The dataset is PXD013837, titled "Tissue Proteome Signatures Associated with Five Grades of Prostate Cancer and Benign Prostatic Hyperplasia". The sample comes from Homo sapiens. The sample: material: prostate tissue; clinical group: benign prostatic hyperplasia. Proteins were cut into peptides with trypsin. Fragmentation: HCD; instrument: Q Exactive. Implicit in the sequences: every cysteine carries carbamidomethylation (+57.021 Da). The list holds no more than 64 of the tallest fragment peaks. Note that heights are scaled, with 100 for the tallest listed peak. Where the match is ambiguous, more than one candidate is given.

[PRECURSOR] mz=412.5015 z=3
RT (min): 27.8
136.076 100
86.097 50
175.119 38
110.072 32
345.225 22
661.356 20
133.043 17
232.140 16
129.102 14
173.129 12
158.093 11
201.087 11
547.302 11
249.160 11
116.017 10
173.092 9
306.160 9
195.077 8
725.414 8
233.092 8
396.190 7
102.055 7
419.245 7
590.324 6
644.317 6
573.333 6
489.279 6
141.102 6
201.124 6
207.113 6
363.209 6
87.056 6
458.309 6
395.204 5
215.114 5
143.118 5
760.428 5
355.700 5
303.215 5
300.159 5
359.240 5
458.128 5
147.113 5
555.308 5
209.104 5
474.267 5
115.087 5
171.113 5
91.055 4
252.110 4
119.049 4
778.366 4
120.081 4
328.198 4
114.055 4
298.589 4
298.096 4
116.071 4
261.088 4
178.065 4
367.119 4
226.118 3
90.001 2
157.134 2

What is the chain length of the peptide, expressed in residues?
9 residues.

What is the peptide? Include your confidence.
CCHCCLLGR (confidence 99%)

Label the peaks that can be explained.
86.10 immonium L/I, 110.07 immonium H, 133.04 a1, 158.09 y1-NH3, 175.12 y1, 215.11 y2-NH3, 232.14 y2, 328.20 y3-NH3, 345.23 y3, 458.13 b3, 458.31 y4, 778.37 y6

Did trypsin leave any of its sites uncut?
It has none.

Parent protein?
Fibulin-1 (FBLN1, P23142), residues 109 to 117.

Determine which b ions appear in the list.
b3.

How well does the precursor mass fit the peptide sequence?
The expected m/z is 412.5015, making the error -0.1 ppm.